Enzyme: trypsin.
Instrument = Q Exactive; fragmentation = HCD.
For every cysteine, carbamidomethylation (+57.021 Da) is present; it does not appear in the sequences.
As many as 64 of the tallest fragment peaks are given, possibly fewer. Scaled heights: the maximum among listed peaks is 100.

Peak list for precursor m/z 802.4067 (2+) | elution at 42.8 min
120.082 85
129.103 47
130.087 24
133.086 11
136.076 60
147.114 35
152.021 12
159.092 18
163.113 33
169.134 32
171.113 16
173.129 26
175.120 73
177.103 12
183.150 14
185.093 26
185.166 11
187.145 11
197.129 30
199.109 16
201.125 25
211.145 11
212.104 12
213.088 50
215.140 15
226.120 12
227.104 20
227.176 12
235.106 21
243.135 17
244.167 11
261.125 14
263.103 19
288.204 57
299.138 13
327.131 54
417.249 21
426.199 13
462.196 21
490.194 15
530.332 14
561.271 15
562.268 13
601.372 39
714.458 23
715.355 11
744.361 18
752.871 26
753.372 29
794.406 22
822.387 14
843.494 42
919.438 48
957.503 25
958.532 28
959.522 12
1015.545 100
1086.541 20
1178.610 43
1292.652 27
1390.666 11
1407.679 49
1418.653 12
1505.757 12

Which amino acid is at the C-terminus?
Arginine, symbol R.

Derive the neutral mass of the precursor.
It comes to 1602.799 Da, via (m/z − 1.00728) × 2.

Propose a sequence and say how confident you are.
VPDNYGDEIAIELR
Confidence in the match: very strong
Lower-ranked matches: n/a

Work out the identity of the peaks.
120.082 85 none
129.103 47 none
130.087 24 none
133.086 11 none
136.076 60 imm. Y
147.114 35 none
152.021 12 none
159.092 18 none
163.113 33 none
169.134 32 a2
171.113 16 none
173.129 26 none
175.120 73 y1
177.103 12 none
183.150 14 none
185.093 26 int(PD-CO)
185.166 11 none
187.145 11 none
197.129 30 b2
199.109 16 none
201.125 25 none
211.145 11 none
212.104 12 none
213.088 50 int(PD)
215.140 15 int(EI-CO)
226.120 12 none
227.104 20 none
227.176 12 none
235.106 21 none
243.135 17 int(EI)
244.167 11 none
261.125 14 none
263.103 19 none
288.204 57 y2
299.138 13 none
327.131 54 int(PDN)
417.249 21 y3
426.199 13 b4
462.196 21 none
490.194 15 int(PDNY)
530.332 14 y4
561.271 15 none
562.268 13 none
601.372 39 y5
714.458 23 y6
715.355 11 none
744.361 18 y13-NH3(2+)
752.871 26 y13(2+)
753.372 29 y13(2+) M+1
794.406 22 none
822.387 14 none
843.494 42 y7
919.438 48 none
957.503 25 none
958.532 28 y8
959.522 12 none
1015.545 100 y9
1086.541 20 none
1178.610 43 y10
1292.652 27 y11
1390.666 11 y12-NH3
1407.679 49 y12
1418.653 12 none
1505.757 12 none

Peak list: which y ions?
y1, y2, y3, y4, y5, y6, y7, y8, y9, y10, y11, y12 and y13.

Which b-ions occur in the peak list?
b2 and b4.

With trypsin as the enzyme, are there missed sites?
No, none.

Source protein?
Regulator of nonsense transcripts 1 (UPF1, Q92900), residues 394 to 407.